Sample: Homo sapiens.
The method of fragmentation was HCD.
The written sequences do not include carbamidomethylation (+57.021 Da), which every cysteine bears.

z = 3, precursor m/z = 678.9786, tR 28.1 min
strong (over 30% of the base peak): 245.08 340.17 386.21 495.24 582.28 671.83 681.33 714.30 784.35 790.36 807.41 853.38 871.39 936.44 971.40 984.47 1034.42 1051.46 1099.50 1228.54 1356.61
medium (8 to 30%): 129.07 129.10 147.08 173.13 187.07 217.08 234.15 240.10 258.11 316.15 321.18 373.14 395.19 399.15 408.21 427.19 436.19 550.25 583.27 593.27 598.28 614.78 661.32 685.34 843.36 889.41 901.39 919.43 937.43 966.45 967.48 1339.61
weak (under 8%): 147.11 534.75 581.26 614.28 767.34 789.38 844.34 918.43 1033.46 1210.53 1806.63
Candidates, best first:
1. KAGEPDGESLDEQPSSSSSK [0.99]
Modified residues: none
Theoretical neutral mass: 2033.9025 Da
Cleavages seen: 14 of 19
Source protein: Cdc42 effector protein 4 (CDC42EP4, Q9H3Q1)
Position in protein: 56-75
Organism: Homo sapiens
Observed mass: 2033.914 Da
Explained peaks:
ion	m/z
internal AG	129.07
y1-H2O	129.10
y1	147.11
internal GE	187.07
internal ES	217.08
y2	234.15
internal EQ-H2O	240.10
internal DE	245.08
internal EQ	258.11
internal SLD	316.15
y3	321.18
y7++	340.17
internal DEQ	373.14
b4	386.21
y8-H2O++	395.19
internal GEPD	399.15
y4	408.21
b9-H2O++	427.19
b9++	436.19
y5	495.24
b11++	550.25
b6-NH3	581.26
y6	582.28
b6	598.28
b12++	614.78
y7-H2O	661.32
b8	784.35
y8-H2O	789.38
y8-NH3	790.36
b9-H2O	853.38
b9	871.39
b18++	901.39
y9-H2O	918.43
y9	936.44
b10-H2O	966.45
b10	984.47
y10-H2O	1033.46
y10-NH3	1034.42
y10	1051.46
b11	1099.50
b12-H2O	1210.53
b12	1228.54
b13	1356.61